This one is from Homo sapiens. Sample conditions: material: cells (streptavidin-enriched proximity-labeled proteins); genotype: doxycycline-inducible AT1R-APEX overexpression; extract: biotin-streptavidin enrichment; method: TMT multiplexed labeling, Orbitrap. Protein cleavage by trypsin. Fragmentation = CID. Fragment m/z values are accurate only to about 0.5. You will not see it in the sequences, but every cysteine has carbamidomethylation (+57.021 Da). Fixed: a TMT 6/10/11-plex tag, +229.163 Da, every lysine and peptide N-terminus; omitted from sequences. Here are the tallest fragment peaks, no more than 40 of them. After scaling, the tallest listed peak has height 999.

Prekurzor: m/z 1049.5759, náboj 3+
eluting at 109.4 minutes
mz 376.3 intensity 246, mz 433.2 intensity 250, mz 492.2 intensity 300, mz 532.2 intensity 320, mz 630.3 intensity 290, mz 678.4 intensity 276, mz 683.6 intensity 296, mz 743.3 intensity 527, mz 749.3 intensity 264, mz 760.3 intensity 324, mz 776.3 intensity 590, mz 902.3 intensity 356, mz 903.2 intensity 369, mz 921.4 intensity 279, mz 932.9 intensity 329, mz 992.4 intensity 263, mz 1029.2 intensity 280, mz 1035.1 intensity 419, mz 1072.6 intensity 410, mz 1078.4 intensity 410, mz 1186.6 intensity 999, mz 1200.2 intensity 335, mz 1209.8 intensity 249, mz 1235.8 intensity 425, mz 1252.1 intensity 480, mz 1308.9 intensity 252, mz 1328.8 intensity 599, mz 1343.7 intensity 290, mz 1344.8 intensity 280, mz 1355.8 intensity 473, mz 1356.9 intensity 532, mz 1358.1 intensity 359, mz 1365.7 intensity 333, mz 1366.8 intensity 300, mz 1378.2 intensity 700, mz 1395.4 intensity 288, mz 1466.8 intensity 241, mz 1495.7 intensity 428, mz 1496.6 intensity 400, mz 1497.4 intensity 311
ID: YVWAATAGGVFQSITPIEIDMIVGK, carrying a sodium ion in place of a proton (+21.982 Da) at an undetermined site, very likely, 90%
Protein match: Profilin-2 (PFN2, P35080)
Residues: 30-54
Species: Homo sapiens
Interpreted peaks: 376.3 y1, 433.2 y2, 492.2 b2, 532.2 y3, 678.4 b3, 683.6 y10++, 749.3 b4, 776.3 y5, 921.4 b6, 992.4 b7, 1078.4 y18++, 1252.1 b21++, 1365.7 y10, 1366.8 y10 isotope, 1378.2 y24++, 1466.8 y11